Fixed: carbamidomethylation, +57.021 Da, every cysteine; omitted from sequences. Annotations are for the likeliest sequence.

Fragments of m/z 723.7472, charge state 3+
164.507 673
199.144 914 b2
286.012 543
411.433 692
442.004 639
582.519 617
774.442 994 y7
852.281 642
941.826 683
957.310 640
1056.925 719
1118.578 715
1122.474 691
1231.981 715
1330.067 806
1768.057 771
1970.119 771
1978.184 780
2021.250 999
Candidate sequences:
1. VVVFPSSAELGPVLAQLVTSR (uncertain, 60%)
Neutral mass: 2168.220 Da

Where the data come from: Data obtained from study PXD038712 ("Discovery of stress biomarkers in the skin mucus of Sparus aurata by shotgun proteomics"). In terms of species, the sample is from Sparus aurata. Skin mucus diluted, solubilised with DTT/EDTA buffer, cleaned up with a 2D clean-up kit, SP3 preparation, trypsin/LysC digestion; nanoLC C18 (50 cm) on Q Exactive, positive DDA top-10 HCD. Conditions of this sample: material: skin mucus; treatment: hypoxia. The digesting enzyme was trypsin. The mass spectrometer was Q Exactive.